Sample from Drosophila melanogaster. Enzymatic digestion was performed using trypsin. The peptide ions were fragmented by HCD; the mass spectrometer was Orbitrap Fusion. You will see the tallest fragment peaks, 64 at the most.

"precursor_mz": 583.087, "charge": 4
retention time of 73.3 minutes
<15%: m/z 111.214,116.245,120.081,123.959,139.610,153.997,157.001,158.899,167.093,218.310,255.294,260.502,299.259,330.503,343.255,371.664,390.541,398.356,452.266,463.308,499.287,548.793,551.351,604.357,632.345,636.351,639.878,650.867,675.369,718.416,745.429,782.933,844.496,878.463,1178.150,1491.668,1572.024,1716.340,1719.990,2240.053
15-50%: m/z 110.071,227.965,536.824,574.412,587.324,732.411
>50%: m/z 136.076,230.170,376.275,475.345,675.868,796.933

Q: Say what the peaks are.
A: y1 (376.275), y2 (475.345), y3 (574.412), b1 (343.255), b3 (587.324), b5^2 (536.824), b7^2 (675.868), b8^2 (732.411), b9^2 (796.933), b10^2 (878.463), internal-K[TMT6plex]YD (636.351), imm. Y (136.076), whole tag (230.170)

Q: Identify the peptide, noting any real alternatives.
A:
- [TMT6plex]-LEDQK[TMT6plex]YDLEYVVK[TMT6plex], near certain, 99%

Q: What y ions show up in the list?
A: y1, y2 and y3.

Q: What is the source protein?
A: Troponin I (wupA-RA, E4NKM1), residues 106 to 118 (not unique: other genes encoding it, 1).